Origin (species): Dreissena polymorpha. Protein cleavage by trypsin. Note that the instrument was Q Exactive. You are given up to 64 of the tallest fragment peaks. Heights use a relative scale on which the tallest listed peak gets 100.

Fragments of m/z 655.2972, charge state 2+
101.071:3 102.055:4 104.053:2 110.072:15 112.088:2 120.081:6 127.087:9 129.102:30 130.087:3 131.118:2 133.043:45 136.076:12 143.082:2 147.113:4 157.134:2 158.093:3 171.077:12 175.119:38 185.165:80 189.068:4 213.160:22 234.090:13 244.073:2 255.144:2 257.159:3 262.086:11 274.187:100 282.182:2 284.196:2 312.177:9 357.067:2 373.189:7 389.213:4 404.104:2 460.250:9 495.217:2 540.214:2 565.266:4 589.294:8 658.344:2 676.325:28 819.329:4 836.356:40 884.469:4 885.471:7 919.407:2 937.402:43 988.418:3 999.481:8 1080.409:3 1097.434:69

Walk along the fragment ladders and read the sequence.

The 2+ precursor at m/z 655.2972 corresponds to a neutral mass of 1308.580 Da.

The y series is read from the C-terminus and starts from water plus a proton (19.018):
y1 175.119: +156.101 = R
y2 274.187: +99.068 = V
y3 389.213: +115.026 = D
y4 460.250: +71.037 = A
y5 589.294: +129.044 = E
y6 676.325: +87.031 = S
y7 836.356: +160.031 = C(+57.02)
y8 937.402: +101.046 = T
y9 1097.434: +160.032 = C(+57.02)
Step from the final y ion to the whole peptide (MH+): 212.15 = a gap, perhaps L/I + V

b series | from N-terminus | start H+ (1.007):
b2 213.160: +212.153 = a gap, perhaps L/I + V
b3 373.189: +160.029 = C(+57.02)

Sequence with mass gaps: <gap 212.153>C[+57.0215]TC[+57.0215]SEADVR.

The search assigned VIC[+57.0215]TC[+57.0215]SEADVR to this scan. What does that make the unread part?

212.153: VI, 212.152 by calculation
Its calculated mass is 1308.580 Da, and the precursor gives 1308.580.

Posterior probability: 99%
Peak labels: 175.119 y1 | 274.187 y2 | 389.213 y3 | 460.250 y4 | 589.294 y5 | 676.325 y6 | 836.356 y7 | 937.402 y8 | 1097.434 y9 | 213.160 b2 | 373.189 b3 | 158.093 y1-NH3 | 257.159 y2-NH3 | 819.329 y7-NH3 | 1080.409 y9-NH3 | 540.214 y9-H2O++ | 185.165 a2 | 234.090 int(C[+57.0215]T-CO) | 244.073 int(C[+57.0215]T-H2O) | 262.086 int(C[+57.0215]T) | 102.055 imm E | 112.088 imm R-NH3 | 133.043 imm C(cam)